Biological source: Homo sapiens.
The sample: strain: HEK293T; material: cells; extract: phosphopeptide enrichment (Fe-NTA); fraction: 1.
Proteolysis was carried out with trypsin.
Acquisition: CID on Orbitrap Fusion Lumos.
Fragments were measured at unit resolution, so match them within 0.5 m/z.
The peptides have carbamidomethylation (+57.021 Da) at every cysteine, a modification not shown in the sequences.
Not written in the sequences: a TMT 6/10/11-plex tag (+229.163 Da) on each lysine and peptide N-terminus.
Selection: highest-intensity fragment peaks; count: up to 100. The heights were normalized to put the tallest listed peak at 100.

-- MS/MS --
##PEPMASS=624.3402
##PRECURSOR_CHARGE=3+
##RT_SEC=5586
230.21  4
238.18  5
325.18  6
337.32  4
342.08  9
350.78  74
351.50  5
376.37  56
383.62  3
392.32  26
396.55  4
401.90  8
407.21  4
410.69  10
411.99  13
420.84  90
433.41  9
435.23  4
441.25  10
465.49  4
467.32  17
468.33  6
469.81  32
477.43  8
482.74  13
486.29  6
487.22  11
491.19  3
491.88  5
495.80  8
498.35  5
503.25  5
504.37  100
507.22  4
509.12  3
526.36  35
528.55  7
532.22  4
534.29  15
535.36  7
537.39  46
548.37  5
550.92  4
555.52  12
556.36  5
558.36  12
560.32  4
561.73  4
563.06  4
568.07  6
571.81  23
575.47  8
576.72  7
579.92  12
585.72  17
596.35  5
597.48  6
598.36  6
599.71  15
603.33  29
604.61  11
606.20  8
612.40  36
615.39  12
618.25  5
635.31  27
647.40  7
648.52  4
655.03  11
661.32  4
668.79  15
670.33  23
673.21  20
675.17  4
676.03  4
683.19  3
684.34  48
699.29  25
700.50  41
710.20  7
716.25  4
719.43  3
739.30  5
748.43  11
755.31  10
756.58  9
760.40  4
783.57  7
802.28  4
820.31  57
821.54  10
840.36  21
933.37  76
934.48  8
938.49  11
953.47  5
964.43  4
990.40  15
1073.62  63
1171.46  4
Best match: DINTFLGT(ph)PVQK (confident)
Share of listed intensity explained: 59%; Residues the ladder does not order: D1-T4
Identified fragments:
m/z 376.37: y1 +K
m/z 504.37: y2 +Q
m/z 603.33: y3 +V
m/z 700.50: y4 +P
m/z 350.78: y4²⁺
m/z 938.49: y6 +GT(ph)
m/z 469.81: y6²⁺
m/z 526.36: y7²⁺ +L
m/z 599.71: y8²⁺ +F
m/z 673.21: b4
m/z 820.31: b5 +F
m/z 933.37: b6 +L
m/z 467.32: b6²⁺
m/z 990.40: b7 +G
m/z 495.80: b7²⁺
m/z 1171.46: b8 +T(ph)
m/z 684.34: b10²⁺ +PV
m/z 748.43: b11²⁺ +Q
m/z 392.32: y5-H3PO4²⁺
m/z 840.36: y6-H3PO4
m/z 420.84: y6-H3PO4²⁺
m/z 953.47: y7-H3PO4
m/z 477.43: y7-H3PO4²⁺
m/z 550.92: y8-H3PO4²⁺
m/z 537.39: b8-H3PO4²⁺
m/z 585.72: b9-H3PO4²⁺
m/z 699.29: b11-H3PO4²⁺
m/z 934.48: b6 M+1